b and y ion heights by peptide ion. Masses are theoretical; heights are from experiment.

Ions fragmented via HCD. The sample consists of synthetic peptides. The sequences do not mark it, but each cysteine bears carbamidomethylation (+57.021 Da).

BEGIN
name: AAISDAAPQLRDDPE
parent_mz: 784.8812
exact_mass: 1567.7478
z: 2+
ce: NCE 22
m/z	relative abundance	assignment
143.081	2	b(2)
148.060	1	y(1)
245.113	51	y(2)
256.166	10	b(3)
343.198	7	b(4)
360.140	4	y(3)
458.225	11	b(5)
475.167	2	y(4)
485.235	4	y(8)++
520.754	1	y(9)++
529.262	20	b(6)
547.801	1	b(11)++
556.273	1	y(10)++
600.299	44	b(7)
613.786	1	y(11)++
631.268	12	y(5)
657.302	9	y(12)++
662.828	5	b(13)++
697.352	1	b(8)
711.355	3	b(14)++
713.844	11	y(13)++
744.352	4	y(6)
749.363	1	y(14)++
825.410	2	b(9)
872.411	2	y(7)
938.494	4	b(10)
969.464	100	y(8)
1040.501	22	y(9)
1094.595	2	b(11)
1111.538	10	y(10)
1209.622	2	b(12)
1226.565	7	y(11)
1313.597	12	y(12)
1324.649	21	b(13)
1426.681	1	y(13)
END

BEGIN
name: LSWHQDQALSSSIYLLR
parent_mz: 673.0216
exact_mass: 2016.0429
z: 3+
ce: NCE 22
m/z	relative abundance	assignment
175.119	6	y(1)
201.123	6	b(2)
288.203	9	y(2)
339.221	5	y(5)++
382.737	1	y(6)++
401.287	13	y(3)
426.253	4	y(7)++
448.206	12	b(7)++
483.725	56	b(8)++
540.267	41	b(9)++
564.350	66	y(4)
583.783	33	b(10)++
627.299	8	b(11)++
652.320	2	b(5)
670.815	6	b(12)++
677.434	32	y(5)
727.357	5	b(13)++
764.466	39	y(6)
767.347	2	b(6)
808.889	9	b(14)++
851.499	50	y(7)
865.431	6	b(15)++
895.406	8	b(7)
908.971	6	y(15)++
921.973	2	b(16)++
938.531	100	y(8)
952.487	2	y(16)++
966.443	57	b(8)
1051.615	16	y(9)
1079.527	18	b(9)
1122.652	2	y(10)
1166.559	4	b(10)
END

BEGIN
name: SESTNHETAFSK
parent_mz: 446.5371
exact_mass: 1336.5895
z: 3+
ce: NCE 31
m/z	relative abundance	assignment
147.113	27	y(1)
217.082	35	b(2)
234.145	26	y(2)
381.213	10	y(3)
410.203	15	y(7)++
467.225	16	y(8)++
517.749	8	y(9)++
553.298	9	y(5)
561.265	100	y(10)++
625.786	8	y(11)++
682.341	17	y(6)
819.400	8	y(7)
END

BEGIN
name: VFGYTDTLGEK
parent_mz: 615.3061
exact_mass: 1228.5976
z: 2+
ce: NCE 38
m/z	relative abundance	assignment
147.113	100	y(1)
247.144	58	b(2)
276.155	22	y(2)
304.166	34	b(3)
333.177	89	y(3)
446.261	54	y(4)
467.229	16	b(4)
547.309	53	y(5)
662.336	39	y(6)
763.383	70	y(7)
926.447	25	y(8)
983.468	97	y(9)
1130.536	18	y(10)
END

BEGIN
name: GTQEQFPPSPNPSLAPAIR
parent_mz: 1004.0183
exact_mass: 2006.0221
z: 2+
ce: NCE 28
m/z	relative abundance	assignment
175.119	4	y(1)
287.135	2	b(3)
416.178	7	b(4)
456.293	18	y(4)
527.330	8	y(5)
544.236	8	b(5)
640.414	1	y(6)
658.870	100	y(13)++
691.305	25	b(6)
732.404	8	y(14)++
824.499	12	y(8)
1035.595	20	y(10)
1122.627	2	y(11)
1183.538	2	b(11)
1219.679	16	y(12)
1316.732	100	y(13)
1463.801	12	y(14)
END

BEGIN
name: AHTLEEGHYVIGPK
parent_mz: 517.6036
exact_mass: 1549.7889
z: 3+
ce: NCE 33
m/z	relative abundance	assignment
147.113	22	y(1)
209.103	100	b(2)
244.166	22	y(2)
301.187	41	y(3)
310.151	19	b(3)
407.235	21	y(7)++
414.271	23	y(4)
423.235	4	b(4)
435.745	21	y(8)++
438.204	27	b(8)++
500.267	18	y(9)++
513.340	22	y(5)
519.736	23	b(9)++
552.278	7	b(5)
564.788	23	y(10)++
569.270	13	b(10)++
621.330	36	y(11)++
625.812	3	b(11)++
654.323	4	b(12)++
671.854	44	y(12)++
676.403	45	y(6)
681.320	3	b(6)
738.342	7	b(7)
740.383	4	y(13)++
813.462	5	y(7)
870.483	13	y(8)
999.526	8	y(9)
1128.568	14	y(10)
END

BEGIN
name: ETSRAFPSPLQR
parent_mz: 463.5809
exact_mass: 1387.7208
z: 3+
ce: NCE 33
m/z	relative abundance	assignment
175.119	11	y(1)
231.098	1	b(2)
257.161	23	y(4)++
273.138	1	b(5)++
300.677	1	y(5)++
303.178	9	y(2)
346.672	1	b(6)++
349.203	5	y(6)++
395.198	2	b(7)++
416.262	16	y(3)
474.231	3	b(4)
513.314	100	y(4)
545.268	7	b(5)
579.823	11	y(10)++
600.346	25	y(5)
630.346	6	y(11)++
692.336	30	b(6)
697.399	37	y(6)
876.421	4	b(8)
915.505	1	y(8)
END

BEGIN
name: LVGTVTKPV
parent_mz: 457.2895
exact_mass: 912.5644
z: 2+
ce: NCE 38
m/z	relative abundance	assignment
118.086	9	y(1)
213.160	46	b(2)
215.139	100	y(2)
270.181	8	b(3)
343.234	35	y(3)
444.282	17	y(4)
543.350	10	y(5)
701.419	16	y(7)
796.493	3	b(8)
800.488	4	y(8)
END